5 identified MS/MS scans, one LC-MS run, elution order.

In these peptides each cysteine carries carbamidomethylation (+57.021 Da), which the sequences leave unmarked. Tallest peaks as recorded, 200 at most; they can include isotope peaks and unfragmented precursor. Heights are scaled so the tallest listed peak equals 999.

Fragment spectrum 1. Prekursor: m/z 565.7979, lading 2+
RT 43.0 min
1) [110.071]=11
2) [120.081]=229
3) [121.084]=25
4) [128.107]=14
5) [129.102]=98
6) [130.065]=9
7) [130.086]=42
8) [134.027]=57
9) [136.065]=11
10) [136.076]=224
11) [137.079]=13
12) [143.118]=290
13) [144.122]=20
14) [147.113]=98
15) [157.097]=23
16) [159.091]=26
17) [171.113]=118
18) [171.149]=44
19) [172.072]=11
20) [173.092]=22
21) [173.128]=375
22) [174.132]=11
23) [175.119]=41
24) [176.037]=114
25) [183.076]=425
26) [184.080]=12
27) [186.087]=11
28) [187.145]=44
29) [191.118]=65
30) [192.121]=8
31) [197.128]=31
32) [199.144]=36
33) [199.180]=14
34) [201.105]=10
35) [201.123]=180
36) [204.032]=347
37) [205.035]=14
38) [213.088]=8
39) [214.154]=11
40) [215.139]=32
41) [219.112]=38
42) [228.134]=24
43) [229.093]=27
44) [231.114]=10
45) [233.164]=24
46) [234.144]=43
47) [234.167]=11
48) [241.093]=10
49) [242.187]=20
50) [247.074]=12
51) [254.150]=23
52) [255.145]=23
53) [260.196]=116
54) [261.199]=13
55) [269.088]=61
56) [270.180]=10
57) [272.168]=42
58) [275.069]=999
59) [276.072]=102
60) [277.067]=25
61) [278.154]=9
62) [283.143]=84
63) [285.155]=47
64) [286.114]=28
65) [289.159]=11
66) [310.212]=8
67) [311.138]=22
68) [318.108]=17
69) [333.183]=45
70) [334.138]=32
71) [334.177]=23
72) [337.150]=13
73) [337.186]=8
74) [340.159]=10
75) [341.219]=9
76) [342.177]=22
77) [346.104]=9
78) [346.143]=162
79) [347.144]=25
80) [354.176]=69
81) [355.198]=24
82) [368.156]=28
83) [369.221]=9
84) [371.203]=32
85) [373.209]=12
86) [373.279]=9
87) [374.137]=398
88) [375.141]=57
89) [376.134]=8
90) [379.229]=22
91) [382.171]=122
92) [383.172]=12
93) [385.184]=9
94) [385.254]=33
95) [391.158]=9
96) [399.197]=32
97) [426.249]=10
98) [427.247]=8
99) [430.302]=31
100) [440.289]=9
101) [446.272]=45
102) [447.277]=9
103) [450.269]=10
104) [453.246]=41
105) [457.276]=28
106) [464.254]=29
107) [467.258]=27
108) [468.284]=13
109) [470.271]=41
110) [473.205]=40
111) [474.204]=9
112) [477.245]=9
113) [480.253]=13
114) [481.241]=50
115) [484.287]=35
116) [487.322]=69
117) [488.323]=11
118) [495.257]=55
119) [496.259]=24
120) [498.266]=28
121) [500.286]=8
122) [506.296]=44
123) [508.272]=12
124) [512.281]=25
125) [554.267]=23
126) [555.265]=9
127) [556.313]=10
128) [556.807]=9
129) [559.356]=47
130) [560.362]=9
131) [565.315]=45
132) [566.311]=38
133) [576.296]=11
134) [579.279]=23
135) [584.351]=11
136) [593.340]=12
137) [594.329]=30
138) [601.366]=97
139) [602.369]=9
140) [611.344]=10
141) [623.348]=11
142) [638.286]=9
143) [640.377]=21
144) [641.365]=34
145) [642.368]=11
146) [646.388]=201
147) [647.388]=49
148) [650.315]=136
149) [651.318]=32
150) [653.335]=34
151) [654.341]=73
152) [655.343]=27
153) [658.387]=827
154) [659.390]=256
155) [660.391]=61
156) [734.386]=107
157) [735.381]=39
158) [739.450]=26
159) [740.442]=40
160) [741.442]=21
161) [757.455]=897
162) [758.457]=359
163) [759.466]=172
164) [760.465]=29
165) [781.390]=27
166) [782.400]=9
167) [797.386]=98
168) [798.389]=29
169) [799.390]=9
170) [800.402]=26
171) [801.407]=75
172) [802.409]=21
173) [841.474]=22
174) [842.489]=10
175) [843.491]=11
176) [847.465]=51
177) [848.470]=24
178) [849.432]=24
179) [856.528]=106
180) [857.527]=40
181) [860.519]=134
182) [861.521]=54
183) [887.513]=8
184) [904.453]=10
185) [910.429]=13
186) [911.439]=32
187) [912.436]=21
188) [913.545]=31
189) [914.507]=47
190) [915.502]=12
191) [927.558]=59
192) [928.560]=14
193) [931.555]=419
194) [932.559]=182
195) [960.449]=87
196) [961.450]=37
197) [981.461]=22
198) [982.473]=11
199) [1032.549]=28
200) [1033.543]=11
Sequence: (carb)-CAVVGNGGILK - 0.90
Mods: carbamylation on the N-terminus
Backbone bonds with an ion: 10 of 10
Residues whose order the peaks leave open: none
Fragment ions:
y8: 757.46
y7: 658.39
y8 13C: 758.46
y7 13C: 659.39
y8 13C2: 759.47
y2: 260.20
y9: 856.53
y1-H2O: 129.10
y1: 147.11
y6: 601.37
y5: 487.32
y7 13C2: 660.39
y10: 927.56
y1-NH3: 130.09
y9 13C: 857.53
y7-NH3: 641.37
y4: 430.30
y8 13C3: 760.47
internal-GNGG: 286.11
internal-GNG: 229.09
internal-GGI: 228.13
internal-NGGI: 342.18
y8(2+): 379.23
y2-H2O: 242.19
y10 13C: 928.56
y2 13C: 261.20
y5 13C: 488.32
y7-NH3 13C: 642.37
internal-AVV: 270.18
internal-GGIL: 341.22
y6 13C: 602.37
y3: 373.28

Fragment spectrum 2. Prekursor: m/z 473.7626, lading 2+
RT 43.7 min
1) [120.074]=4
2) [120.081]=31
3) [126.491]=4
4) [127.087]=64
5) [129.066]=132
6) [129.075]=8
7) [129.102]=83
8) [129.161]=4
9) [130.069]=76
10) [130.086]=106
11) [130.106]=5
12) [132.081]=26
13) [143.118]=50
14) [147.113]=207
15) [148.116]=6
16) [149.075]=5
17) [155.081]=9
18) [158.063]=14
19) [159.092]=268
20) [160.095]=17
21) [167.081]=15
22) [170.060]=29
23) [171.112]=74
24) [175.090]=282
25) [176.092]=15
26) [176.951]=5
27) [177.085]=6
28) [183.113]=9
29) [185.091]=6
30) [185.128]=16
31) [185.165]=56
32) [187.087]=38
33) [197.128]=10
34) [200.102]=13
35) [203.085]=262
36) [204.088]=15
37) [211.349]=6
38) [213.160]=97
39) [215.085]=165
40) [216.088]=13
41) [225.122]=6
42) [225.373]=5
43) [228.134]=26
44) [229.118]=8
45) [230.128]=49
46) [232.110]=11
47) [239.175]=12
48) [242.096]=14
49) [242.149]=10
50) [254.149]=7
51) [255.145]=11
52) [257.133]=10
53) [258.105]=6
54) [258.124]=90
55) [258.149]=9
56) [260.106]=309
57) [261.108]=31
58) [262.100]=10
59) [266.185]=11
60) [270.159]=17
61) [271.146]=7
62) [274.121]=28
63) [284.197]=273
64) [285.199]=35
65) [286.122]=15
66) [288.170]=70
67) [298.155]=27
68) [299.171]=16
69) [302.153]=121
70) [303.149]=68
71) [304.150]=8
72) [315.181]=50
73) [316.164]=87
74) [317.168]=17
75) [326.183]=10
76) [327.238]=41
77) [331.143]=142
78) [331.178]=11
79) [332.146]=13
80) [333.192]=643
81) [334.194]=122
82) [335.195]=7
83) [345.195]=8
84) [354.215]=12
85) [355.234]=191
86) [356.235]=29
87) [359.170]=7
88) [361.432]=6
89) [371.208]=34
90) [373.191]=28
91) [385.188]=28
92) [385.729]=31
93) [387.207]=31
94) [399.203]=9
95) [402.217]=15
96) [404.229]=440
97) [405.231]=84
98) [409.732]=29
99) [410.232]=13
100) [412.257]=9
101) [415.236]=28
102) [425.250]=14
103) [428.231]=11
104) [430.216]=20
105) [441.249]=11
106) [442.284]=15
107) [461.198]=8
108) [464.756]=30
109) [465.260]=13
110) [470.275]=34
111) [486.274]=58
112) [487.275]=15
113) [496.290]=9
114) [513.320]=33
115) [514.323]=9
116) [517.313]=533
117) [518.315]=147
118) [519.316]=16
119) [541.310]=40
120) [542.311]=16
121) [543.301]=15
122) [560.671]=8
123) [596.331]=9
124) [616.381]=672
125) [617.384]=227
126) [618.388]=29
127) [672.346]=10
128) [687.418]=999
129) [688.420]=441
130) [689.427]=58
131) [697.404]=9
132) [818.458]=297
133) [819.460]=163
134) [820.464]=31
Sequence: GAMAVLAWK - 0.99
Mods: none
Backbone bonds with an ion: 7 of 8
Source protein: Alpha-N-acetylneuraminide alpha-2,8-sialyltransferase (ST8SIA1, Q92185)
Residues whose order the peaks leave open: G1-A2
Fragment ions:
y6: 687.42
y5: 616.38
y2: 333.19
y4: 517.31
y6 13C: 688.42
y3: 404.23
b3: 260.11
y7: 818.46
internal-AM-CO: 175.09
internal-AVL: 284.20
immonium W: 159.09
internal-AM: 203.09
y5 13C: 617.38
y1: 147.11
internal-AVLA: 355.23
y7 13C: 819.46
y4 13C: 518.32
b4: 331.14
b2: 129.07
y2 13C: 334.19
internal-MAV: 302.15
y1-NH3: 130.09
internal-VL: 213.16
internal-AW: 258.12
y2-NH3: 316.16
y3 13C: 405.23
y1-H2O: 129.10
internal-AV: 171.11
a4: 303.15
y6 13C2: 689.43
internal-VL-CO: 185.17
y2-H2O: 315.18
internal-AV-CO: 143.12
internal-AW-CO: 230.13
internal-AVL 13C: 285.20
internal-VLAW: 470.28
internal-LAW: 371.21
y3-NH3: 387.21
b3 13C: 261.11
y7 13C2: 820.46
prec-H2O(2+): 464.76
internal-AVLA 13C: 356.24
y5 13C2: 618.39
y7(2+): 409.73
internal-MAVL: 415.24
internal-AMA: 274.12
internal-AMAV: 373.19
b5: 430.22
immonium W 13C: 160.10
y2-NH3 13C: 317.17
y4 13C2: 519.32
internal-LA: 185.13
a5: 402.22
internal-AM-CO 13C: 176.09
internal-AM 13C: 204.09
b3-H2O: 242.10
prec-H2O(2+) 13C: 465.26
b4 13C: 332.15
y7(2+) 13C: 410.23
a3: 232.11
a4 13C: 304.15
y2 13C2: 335.20
y1 13C: 148.12

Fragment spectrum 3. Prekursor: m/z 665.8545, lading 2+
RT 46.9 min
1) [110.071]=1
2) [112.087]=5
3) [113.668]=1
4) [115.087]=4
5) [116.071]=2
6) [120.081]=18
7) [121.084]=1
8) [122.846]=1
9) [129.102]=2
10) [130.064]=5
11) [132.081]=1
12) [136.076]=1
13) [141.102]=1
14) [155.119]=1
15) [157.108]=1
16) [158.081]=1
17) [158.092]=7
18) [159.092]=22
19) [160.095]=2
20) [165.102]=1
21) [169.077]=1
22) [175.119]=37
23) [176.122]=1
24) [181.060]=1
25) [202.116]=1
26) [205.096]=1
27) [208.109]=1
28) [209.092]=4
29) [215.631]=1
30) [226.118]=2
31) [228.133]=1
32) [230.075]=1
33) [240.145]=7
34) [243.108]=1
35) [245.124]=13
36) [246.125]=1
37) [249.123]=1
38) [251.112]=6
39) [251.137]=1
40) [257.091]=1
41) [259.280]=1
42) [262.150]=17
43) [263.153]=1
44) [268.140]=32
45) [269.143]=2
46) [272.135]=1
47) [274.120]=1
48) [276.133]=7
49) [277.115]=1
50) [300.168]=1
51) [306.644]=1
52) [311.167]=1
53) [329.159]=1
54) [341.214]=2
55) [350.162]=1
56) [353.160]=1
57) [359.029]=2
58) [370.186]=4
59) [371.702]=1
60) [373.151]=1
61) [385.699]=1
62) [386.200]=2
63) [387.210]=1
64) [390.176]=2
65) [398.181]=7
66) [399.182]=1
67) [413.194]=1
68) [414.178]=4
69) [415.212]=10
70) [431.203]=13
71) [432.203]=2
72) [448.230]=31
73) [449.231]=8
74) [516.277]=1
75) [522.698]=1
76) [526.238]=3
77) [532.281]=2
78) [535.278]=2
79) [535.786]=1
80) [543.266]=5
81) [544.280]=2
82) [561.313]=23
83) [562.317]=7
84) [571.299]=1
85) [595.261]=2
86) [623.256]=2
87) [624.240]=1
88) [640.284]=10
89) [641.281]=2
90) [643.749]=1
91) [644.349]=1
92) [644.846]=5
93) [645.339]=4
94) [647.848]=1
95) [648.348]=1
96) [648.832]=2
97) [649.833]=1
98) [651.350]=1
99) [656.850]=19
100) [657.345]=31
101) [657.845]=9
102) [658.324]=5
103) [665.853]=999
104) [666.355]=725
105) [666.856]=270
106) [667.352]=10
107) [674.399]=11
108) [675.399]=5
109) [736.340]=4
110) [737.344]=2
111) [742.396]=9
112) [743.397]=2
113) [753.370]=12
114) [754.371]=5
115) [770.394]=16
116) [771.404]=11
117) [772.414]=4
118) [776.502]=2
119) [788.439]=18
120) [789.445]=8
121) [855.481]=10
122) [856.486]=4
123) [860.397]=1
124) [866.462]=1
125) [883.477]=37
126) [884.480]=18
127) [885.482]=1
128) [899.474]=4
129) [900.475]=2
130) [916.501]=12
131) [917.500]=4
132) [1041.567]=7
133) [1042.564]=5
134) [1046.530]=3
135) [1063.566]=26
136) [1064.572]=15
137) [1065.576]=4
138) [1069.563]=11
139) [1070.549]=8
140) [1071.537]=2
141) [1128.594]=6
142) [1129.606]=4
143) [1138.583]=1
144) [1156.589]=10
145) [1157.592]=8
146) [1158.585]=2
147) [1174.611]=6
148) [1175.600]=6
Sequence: (pyro)-QRFQNLLWSR - 0.99
Mods: cyclisation to pyroglutamate on the N-terminus
Backbone bonds with an ion: 8 of 9
Source protein: Alpha-N-acetylneuraminide alpha-2,8-sialyltransferase (ST8SIA1, Q92185)
Residues whose order the peaks leave open: Q1-R2
Fragment ions:
prec(2+): 665.85
prec(2+) 13C: 666.36
prec(2+) 13C2: 666.86
y1: 175.12
b7: 883.48
b2: 268.14
prec-NH3(2+): 657.35
y3: 448.23
y8: 1063.57
y4: 561.31
immonium W: 159.09
prec-H2O(2+): 656.85
immonium F: 120.08
b7 13C: 884.48
y6: 788.44
y2: 262.15
b6: 770.39
y8 13C: 1064.57
y3-NH3: 431.20
y2-NH3: 245.12
y7: 916.50
b6-NH3: 753.37
y5: 674.40
b8: 1069.56
b6 13C: 771.40
b9: 1156.59
a7: 855.48
b3: 415.21
b5-NH3: 640.28
prec(2+) 13C3: 667.35
a6: 742.40
prec-NH3(2+) 13C: 657.85
y6 13C: 789.45
b9 13C: 1157.59
y3 13C: 449.23
a2: 240.15
y4 13C: 562.32
b3-NH3: 398.18
y1-NH3: 158.09
internal-FQ: 276.13
a8: 1041.57
a9: 1128.59
b2-NH3: 251.11
immonium R-NH3: 112.09
a8 13C: 1042.56
b6-NH3 13C: 754.37
y5 13C: 675.40
b4: 543.27
y7-NH3: 899.47
a9 13C: 1129.61
y8 13C2: 1065.58
y7 13C: 917.50
b6 13C2: 772.41
a7 13C: 856.49
b4-NH3: 526.24
y8-NH3: 1046.53
b8(2+): 535.28
b2 13C: 269.14
internal-FQN: 390.18
y3-NH3 13C: 432.20
b5-NH3 13C: 641.28
immonium W 13C: 160.10
y7-NH3 13C: 900.48
a6 13C: 743.40
y8(2+): 532.28
b7 13C2: 885.48
internal-WS-CO: 246.13
b3-NH3 13C: 399.18
y1 13C: 176.12
b9-H2O: 1138.58
internal-WS: 274.12
b5(2+): 329.16
y2 13C: 263.15
b6(2+): 385.70
internal-QN: 243.11
internal-NL: 228.13
a3: 387.21
y1-H2O: 157.11
immonium F 13C: 121.08
internal-LW: 300.17

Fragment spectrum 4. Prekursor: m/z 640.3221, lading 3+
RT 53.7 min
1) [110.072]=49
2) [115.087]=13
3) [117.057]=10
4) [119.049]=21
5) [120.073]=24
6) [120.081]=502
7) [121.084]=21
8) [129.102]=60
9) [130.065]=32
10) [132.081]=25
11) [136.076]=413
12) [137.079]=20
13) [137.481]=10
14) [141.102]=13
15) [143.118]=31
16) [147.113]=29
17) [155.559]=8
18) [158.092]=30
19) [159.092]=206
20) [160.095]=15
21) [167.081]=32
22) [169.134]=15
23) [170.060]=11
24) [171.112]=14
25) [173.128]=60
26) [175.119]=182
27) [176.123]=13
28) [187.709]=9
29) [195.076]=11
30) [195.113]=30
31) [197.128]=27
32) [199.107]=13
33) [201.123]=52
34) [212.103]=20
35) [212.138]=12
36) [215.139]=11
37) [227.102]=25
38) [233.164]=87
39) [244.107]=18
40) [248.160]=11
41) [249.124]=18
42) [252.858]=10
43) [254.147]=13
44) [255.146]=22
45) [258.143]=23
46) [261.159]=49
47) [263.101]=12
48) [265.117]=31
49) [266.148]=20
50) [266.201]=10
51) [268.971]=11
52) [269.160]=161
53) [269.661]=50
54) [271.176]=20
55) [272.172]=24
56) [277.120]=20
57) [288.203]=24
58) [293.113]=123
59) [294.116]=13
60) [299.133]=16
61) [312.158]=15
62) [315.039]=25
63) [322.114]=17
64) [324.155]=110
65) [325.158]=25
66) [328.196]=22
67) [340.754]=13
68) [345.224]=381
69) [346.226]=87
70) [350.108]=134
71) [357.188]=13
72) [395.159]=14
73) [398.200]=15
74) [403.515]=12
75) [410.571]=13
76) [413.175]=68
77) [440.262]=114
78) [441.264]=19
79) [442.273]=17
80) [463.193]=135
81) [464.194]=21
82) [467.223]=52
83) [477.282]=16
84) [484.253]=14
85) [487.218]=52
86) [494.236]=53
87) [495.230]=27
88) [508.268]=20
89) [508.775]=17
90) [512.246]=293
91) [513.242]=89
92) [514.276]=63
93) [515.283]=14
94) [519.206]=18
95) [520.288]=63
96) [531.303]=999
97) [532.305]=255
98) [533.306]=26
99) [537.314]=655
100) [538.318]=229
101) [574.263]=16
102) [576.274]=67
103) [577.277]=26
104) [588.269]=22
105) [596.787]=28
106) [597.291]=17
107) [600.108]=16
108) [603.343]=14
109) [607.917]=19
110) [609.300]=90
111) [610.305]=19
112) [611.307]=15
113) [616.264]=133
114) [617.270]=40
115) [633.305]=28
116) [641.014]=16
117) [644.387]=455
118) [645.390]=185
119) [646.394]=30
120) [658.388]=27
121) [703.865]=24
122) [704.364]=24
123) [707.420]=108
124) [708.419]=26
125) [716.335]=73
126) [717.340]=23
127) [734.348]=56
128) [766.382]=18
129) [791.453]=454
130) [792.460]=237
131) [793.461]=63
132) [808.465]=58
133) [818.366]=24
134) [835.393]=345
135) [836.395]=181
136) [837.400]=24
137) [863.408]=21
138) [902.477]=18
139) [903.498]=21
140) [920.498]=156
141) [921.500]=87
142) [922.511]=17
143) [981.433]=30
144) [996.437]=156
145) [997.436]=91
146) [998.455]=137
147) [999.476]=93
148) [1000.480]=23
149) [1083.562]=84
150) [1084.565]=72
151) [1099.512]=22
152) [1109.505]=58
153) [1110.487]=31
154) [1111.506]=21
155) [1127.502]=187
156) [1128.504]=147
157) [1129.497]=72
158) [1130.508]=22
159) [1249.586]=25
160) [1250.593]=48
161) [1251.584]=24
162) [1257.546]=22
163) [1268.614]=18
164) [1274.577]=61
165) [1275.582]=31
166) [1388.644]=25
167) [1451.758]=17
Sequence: VPNSNPPEYEFLWGLR at M+1 - 0.90
Mods: none
Backbone bonds with an ion: 12 of 15
Source protein: Melanoma-associated antigen D1 (MAGED1, Q9Y5V3)
Residues whose order the peaks leave open: V1-P2, N3-S4, P7-E8
Fragment ions:
y4: 531.30
immonium F: 120.08
y5: 644.39
y6: 791.45
immonium Y: 136.08
y3: 345.22
b8: 835.39
b5: 512.25
y4 13C: 532.31
y6 13C: 792.46
immonium W: 159.09
b10: 1127.50
y5 13C: 645.39
y1: 175.12
b8 13C: 836.40
y7: 920.50
b10 13C: 1128.50
b9: 998.46
internal-PPEYE: 616.26
internal-EY: 293.11
internal-PPE: 324.16
b6: 609.30
y7 13C: 921.50
y3 13C: 346.23
internal-FL-CO: 233.16
y8: 1083.56
y8 13C: 1084.57
internal-PNSN: 413.18
y6 13C2: 793.46
y4-NH3: 514.28
b11: 1274.58
b5-H2O: 494.24
internal-PPEY: 487.22
internal-FL: 261.16
internal-PPEYE 13C: 617.27
b11 13C: 1275.58
internal-GL-CO: 143.12
internal-EY-CO: 265.12
b9-NH3: 981.43
y5 13C2: 646.39
y1-NH3: 158.09
internal-PP: 195.11
b2: 197.13
y4 13C2: 533.31
internal-PPE 13C: 325.16
internal-PE: 227.10
y11(2+): 703.87
y2: 288.20
y11(2+) 13C: 704.36
b8 13C2: 837.40
b8-NH3: 818.37
b11-NH3: 1257.55
a10: 1099.51
y3-NH3: 328.20
immonium F 13C: 121.08
y2-NH3: 271.18
internal-PN: 212.10
immonium Y 13C: 137.08
internal-EF: 277.12
b6 13C: 610.31
internal-WG: 244.11
internal-PEYE: 519.21
internal-EF-CO: 249.12
y7 13C2: 922.51
internal-PNS: 299.13
b6 13C2: 611.31
a2: 169.13
immonium W 13C: 160.10
b4: 398.20
internal-GL: 171.11
y4-NH3 13C: 515.28
a5: 484.25
y1 13C: 176.12
internal-PE-CO: 199.11
internal-EY 13C: 294.12

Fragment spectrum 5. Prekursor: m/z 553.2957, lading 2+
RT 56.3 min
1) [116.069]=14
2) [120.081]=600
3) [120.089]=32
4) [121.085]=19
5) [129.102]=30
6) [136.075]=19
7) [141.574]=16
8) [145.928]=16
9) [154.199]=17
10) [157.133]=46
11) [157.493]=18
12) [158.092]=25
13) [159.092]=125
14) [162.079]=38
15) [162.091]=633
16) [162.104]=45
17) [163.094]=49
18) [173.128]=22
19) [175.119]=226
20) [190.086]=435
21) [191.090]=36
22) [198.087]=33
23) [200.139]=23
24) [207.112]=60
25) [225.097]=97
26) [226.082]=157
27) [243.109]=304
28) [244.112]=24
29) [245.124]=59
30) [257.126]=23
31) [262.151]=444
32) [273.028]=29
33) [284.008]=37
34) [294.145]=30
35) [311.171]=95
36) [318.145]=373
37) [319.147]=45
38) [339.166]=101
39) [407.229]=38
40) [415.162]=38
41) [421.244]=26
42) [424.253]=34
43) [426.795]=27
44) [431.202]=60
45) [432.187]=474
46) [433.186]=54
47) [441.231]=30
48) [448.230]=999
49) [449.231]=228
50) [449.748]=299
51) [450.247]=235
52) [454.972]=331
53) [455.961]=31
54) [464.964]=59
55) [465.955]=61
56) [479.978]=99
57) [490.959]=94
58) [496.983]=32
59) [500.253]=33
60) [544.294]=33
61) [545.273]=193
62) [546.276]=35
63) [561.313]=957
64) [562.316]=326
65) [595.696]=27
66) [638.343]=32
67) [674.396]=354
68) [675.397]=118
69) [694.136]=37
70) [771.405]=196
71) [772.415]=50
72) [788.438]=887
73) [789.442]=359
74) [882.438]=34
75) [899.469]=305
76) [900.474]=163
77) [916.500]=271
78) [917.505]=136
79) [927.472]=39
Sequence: (ac)-FQNLLWSR - 0.99
Mods: acetylation on the N-terminus
Backbone bonds with an ion: 7 of 7
Source protein: Alpha-N-acetylneuraminide alpha-2,8-sialyltransferase (ST8SIA1, Q92185)
Residues whose order the peaks leave open: none
Fragment ions:
y3: 448.23
y4: 561.31
y6: 788.44
a1: 162.09
immonium F: 120.08
b3: 432.19
y2: 262.15
b1: 190.09
b2: 318.15
y6 13C: 789.44
y5: 674.40
y4 13C: 562.32
y7-NH3: 899.47
internal-QN: 243.11
y7-H2O(2+): 449.75
y7: 916.50
y7-H2O(2+) 13C: 450.25
y3 13C: 449.23
y1: 175.12
b4: 545.27
y7-NH3 13C: 900.47
y7 13C: 917.51
immonium W: 159.09
y5 13C: 675.40
y3-NH3: 431.20
y2-NH3: 245.12
b3 13C: 433.19
a1 13C: 163.09
b2 13C: 319.15
b3-NH3: 415.16
b1 13C: 191.09
b4 13C: 546.28
y1-NH3: 158.09
internal-QN 13C: 244.11
immonium F 13C: 121.09

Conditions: Sampled organism(s): Homo sapiens. The digestion used trypsin. The technique used to fragment the peptides was HCD.